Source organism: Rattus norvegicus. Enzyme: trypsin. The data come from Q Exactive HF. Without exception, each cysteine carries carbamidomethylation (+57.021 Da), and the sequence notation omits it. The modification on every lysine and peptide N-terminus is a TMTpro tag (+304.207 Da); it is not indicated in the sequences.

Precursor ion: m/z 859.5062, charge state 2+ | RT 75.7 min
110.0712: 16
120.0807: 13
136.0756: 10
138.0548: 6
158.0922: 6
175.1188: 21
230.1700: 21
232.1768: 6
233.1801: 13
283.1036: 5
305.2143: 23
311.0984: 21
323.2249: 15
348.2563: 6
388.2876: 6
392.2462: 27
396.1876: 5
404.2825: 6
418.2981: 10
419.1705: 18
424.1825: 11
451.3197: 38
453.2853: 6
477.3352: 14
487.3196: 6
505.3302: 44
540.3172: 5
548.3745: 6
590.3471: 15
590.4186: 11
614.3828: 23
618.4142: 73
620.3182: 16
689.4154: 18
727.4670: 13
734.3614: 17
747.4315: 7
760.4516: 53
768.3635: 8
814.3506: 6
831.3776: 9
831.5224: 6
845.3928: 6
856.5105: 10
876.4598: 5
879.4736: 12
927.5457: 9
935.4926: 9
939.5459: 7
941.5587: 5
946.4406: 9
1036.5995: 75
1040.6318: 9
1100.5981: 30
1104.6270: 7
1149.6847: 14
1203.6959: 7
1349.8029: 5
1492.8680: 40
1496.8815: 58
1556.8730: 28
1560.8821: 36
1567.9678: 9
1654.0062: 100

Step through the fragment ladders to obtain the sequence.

The precursor m/z of 859.5062 at charge 2+ translates to a neutral mass of 1716.998 Da.

y series, read from the C-terminus, starting from water plus a proton (19.018):
y1 451.3197: +432.3019 = K(+304.21)
y2 614.3828: +163.0631 = Y
y3 727.4670: +113.0842 = L/I
y4 856.5105: +129.0435 = E
y6 1100.5981: +244.0876 = a mass that would fit D + E, or M(+15.99) + P
From the last y ion up to MH+: 617.41 = residues left unassigned

b-ion ladder, read starting at the N-terminus, from a single proton (1.007):
b1 392.2462: +391.2389 = S with the terminal +304.21
b2 505.3302: +113.0840 = L/I
b3 618.4142: +113.0840 = L/I
b? 1104.6270: +486.2128 = residues left unassigned
Mass difference, last b ion to MH+ minus H2O: 595.37 = a mass that would fit K(+304.21) + Y

Reading, N- to C-terminus: SLL<gap 244.0876>ELYK (unresolved stretches are given as masses). Leu and Ile weigh the same, so both are written L.

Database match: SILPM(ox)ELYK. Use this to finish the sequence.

244.0876 Da is PM(ox), whose residues add up to 244.088.
Peptide mass: 1716.998 Da (calculated).

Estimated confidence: fairly confident
Identified fragments:
ion	m/z
y6-CH4SO	1036.5995
b3	618.4142
b2	505.3302
y1	451.3197
y6	1100.5981
b1	392.2462
cleaved tag	305.2143
y2	614.3828
a2	477.3352
y7-CH4SO	1149.6847
y3	727.4670
a3	590.4186
y4	856.5105
imm Y	136.0756
b6-CH4SO	927.5457
b7-CH4SO	1040.6318
b7	1104.6270
y5-CH4SO	939.5459
b8-CH4SO	1203.6959
b2-H2O	487.3196